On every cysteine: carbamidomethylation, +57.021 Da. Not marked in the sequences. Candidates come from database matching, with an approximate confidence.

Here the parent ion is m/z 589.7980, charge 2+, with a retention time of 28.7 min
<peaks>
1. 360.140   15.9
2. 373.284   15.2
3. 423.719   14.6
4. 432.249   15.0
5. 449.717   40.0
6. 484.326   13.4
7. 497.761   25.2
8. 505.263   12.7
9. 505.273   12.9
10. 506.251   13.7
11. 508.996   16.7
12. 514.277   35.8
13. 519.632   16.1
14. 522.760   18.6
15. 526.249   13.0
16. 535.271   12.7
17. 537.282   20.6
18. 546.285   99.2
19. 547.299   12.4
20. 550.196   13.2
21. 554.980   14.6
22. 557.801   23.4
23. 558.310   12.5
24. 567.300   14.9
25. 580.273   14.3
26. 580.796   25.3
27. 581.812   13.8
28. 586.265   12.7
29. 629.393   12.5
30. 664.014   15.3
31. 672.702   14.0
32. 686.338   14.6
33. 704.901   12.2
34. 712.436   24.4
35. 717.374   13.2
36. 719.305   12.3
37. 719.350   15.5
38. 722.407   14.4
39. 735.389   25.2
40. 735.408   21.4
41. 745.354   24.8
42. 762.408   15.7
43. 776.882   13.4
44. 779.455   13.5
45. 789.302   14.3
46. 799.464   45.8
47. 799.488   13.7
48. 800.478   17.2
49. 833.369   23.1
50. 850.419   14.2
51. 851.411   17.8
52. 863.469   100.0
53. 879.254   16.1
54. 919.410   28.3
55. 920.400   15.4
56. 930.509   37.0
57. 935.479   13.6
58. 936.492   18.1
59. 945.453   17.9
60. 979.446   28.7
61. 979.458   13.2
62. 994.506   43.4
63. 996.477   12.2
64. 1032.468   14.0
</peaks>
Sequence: SPMSM[Oxidation]QGAIIK (probable, 95%)
Modified residues: oxidation on M5 | Molecular formula: C49H87N13O16S2 | Calculated mass: 1177.5835 Da | Mass error: -1.8 ppm | Explained intensity: 38% | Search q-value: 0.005 | From protein: NAD(P)H-quinone oxidoreductase subunit I, chloroplastic (NEF87_001209, A0ABY6HR14) | Location: 324-334 | Measured neutral mass: 1177.581 Da | Residues whose order the peaks leave open: S4-M5, Q6-A8
Matched peaks: y3 373.284; y6 629.393; y8 863.469; y9 994.506; y9^2+ 497.761; y10^2+ 546.285; b5 550.196; b9 919.410; b10 1032.468; y7-64 712.436; y8-17^2+ 423.719; y9-64 930.509; y10-18^2+ 537.282; b8-17 789.302; p-64^2+ 557.801; p-18^2+ 580.796

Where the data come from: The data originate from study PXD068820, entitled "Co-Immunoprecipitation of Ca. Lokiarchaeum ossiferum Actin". Organism of origin: Candidatus Lokiarchaeum ossiferum. Sample conditions: material: formaldehyde-crosslinked cell lysate; treatment: IgG beads (control); extract: immunoprecipitation, on-bead digest. enzyme=trypsin. Instrument of acquisition: timsTOF HT.